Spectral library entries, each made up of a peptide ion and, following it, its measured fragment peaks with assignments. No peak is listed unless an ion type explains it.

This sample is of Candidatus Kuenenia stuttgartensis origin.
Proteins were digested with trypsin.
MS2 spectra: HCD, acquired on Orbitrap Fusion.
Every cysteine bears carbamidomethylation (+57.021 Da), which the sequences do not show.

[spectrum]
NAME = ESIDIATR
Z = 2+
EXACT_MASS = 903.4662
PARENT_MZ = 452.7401
158.093 <5> = y1-NH3
173.129 <8> = int(SI-CO)
175.120 <22> = y1
189.088 <9> = a2
199.072 <12> = b2-H2O
201.124 <12> = int(SI)
217.083 <8> = b2
229.119 <12> = int(ID)
259.141 <6> = y2-NH3
276.168 <13> = y2
312.157 <10> = b3-H2O
330.179 <6> = y3-NH3
347.205 <64> = y3
427.184 <14> = b4-H2O
460.290 <55> = y4
557.307 <6> = y5-H2O
575.318 <100> = y5
688.402 <22> = y6
775.436 <9> = y7
Estimated confidence: 99%

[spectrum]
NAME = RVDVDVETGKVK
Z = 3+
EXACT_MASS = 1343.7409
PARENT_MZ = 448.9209
129.103 <37> = y1-H2O
147.114 <10> = y1
371.205 <24> = b3
386.241 <11> = int(TGKV)
431.299 <9> = y4
470.274 <16> = b4
532.347 <26> = y5
585.302 <100> = b5
643.381 <11> = y6-H2O
661.391 <13> = y6
684.370 <19> = b6
Estimated confidence: 99%

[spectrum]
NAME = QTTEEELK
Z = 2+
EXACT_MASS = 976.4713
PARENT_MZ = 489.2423
129.103 <47> = y1-H2O
130.087 <36> = y1-NH3
147.114 <61> = y1
185.093 <41> = int(TT-H2O)
203.104 <15> = int(TT)
212.104 <20> = b2-H2O
213.088 <22> = b2-NH3
231.099 <21> = int(TE)
259.094 <18> = int(EE)
260.198 <77> = y2
371.231 <24> = y3-H2O
389.241 <18> = y3
442.195 <14> = b4-H2O
480.240 <100> = precursor-H2O++
500.274 <19> = y4-H2O
518.285 <64> = y4
571.239 <24> = b5-H2O
629.317 <28> = y5-H2O
647.328 <49> = y5
700.282 <74> = b6-H2O
748.376 <75> = y6
813.366 <17> = b7-H2O
849.424 <19> = y7
Estimated confidence: 99%

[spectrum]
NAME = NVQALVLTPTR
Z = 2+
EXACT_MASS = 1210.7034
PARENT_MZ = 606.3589
172.109 <4> = int(QA-CO)
175.120 <6> = y1
186.125 <82> = a2
200.104 <13> = int(QA)
214.120 <27> = b2
228.135 <6> = int(VQ)
299.173 <5> = int(VQA)
313.189 <11> = int(QAL)
325.152 <5> = b3-NH3
342.179 <29> = b3
356.195 <10> = y3-NH3
373.221 <25> = y3
396.190 <4> = b4-NH3
412.258 <5> = int(VQAL)
413.216 <32> = b4
474.269 <45> = y4
490.800 <25> = y9-H2O++
509.274 <8> = b5-NH3
526.301 <11> = b5
587.354 <74> = y5
608.343 <5> = b6-NH3
625.370 <4> = b6
686.423 <85> = y6
799.508 <78> = y7
870.545 <98> = y8
980.594 <4> = y9-H2O
981.578 <11> = y9-NH3
998.605 <100> = y9
Estimated confidence: 99%